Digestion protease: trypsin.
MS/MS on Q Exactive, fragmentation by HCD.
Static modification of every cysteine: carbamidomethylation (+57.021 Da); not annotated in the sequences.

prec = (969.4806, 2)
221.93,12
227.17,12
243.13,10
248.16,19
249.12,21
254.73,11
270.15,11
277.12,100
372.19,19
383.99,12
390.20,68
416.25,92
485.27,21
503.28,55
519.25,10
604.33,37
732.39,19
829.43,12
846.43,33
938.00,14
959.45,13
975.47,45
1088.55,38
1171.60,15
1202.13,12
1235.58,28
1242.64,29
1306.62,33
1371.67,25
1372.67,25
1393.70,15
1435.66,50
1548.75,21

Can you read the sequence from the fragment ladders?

Given a precursor m/z of 969.4806 and a charge of 2+, the neutral mass equals 1936.947 Da.

y-ion series, C-terminus onward, starting at 19.018 (water plus a proton):
y2 248.16: +229.14 = a mass that would fit K + T
y4 416.25: +168.09 = a mass that would fit A + P
y6 604.33: +188.08 = a mass that would fit G + M, or S + T
y7 732.39: +128.06 = Q
y8 846.43: +114.04 = N
y9 975.47: +129.04 = E
y10 1088.55: +113.08 = L/I
y11 1235.58: +147.03 = M(+15.99)
y12 1306.62: +71.04 = A
y14 1548.75: +242.13 = a mass that would fit E + L/I, or K + N
Spacing between the final y ion and MH+: 389.20 = an open gap

b ladder from the N-terminus, baseline proton = 1.007:
b2 277.12: +276.11 = a mass that would fit E + F
b3 390.20: +113.08 = L/I
b4 503.28: +113.08 = L/I
b? 1435.66: +932.38 = an open gap

From b 503.28, y 1306.62 and the neutral mass: 129.06 = E
From b 1435.66, y 604.33 and the neutral mass: 101.03 = T
From b 1435.66, y 416.25 and the neutral mass: 87.05 = S

Reading, N- to C-terminus: <gap 276.11>LLEAM(+15.99)LENQTS<gap 168.09><gap 229.14> (unresolved stretches are given as masses). Leu and Ile weigh the same, so both are written L.

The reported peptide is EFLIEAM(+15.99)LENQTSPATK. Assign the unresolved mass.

276.11: EF, 276.111 by calculation
168.09: PA, 168.090 by calculation
229.14: TK, 229.143 by calculation
Peptide mass: 1936.945 Da (calculated).

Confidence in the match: 0.99
Fragment annotation:
- y2, 248.16
- y4, 416.25
- y6, 604.33
- y7, 732.39
- y8, 846.43
- y9, 975.47
- y10, 1088.55
- y11, 1235.58
- y12, 1306.62
- y14, 1548.75
- b2, 277.12
- b3, 390.20
- b4, 503.28
- b12, 1435.66
- y13-CH4SO, 1371.67
- b3-H2O, 372.19
- b4-H2O, 485.27
- a2, 249.12
- int(LI), 227.17
- int(IE), 243.13
- int(PAT), 270.15
- y13-CH4SO M+1, 1372.67